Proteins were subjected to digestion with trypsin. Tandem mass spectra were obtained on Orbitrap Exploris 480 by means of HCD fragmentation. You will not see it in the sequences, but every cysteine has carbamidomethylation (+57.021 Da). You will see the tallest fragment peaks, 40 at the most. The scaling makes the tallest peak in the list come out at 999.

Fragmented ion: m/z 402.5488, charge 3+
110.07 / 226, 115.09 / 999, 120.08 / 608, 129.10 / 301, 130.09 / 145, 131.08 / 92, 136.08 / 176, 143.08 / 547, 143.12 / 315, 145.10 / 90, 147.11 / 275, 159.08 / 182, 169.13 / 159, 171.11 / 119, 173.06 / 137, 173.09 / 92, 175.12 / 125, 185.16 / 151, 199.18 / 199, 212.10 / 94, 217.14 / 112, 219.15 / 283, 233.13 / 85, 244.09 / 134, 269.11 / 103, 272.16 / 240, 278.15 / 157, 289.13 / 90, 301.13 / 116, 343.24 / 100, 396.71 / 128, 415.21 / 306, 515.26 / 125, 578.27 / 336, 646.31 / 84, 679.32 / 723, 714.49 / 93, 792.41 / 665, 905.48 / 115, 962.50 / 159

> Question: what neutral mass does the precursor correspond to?
With 1.00728 as the proton mass, (m/z − 1.00728) × 3 = 1204.625 Da.

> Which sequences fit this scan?
AATGLLTYHMK (very strong, 99%)

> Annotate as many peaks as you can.
a_2 115.09, y_5 679.32, y_6 792.41, b_2 143.08, y_4 578.27, internal-GL-28 143.12, y_3 415.21, y_1-18 129.10, y_1 147.11, internal-TGL 272.16, imm. H 110.07, internal-TG 159.08, imm. Y 136.08, y_2 278.15, y_1-17 130.09, y_6^2 396.71, internal-LTYH 515.26, internal-GL 171.11, internal-YH 301.13, y_7 905.48, internal-HM 269.11, internal-AT 173.09, internal-TG-28 131.08, internal-AT-28 145.10

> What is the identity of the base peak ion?
The peak at m/z 115.09 is assigned to a_2, which represents the first 2 residues (AA), charge 1+, minus CO.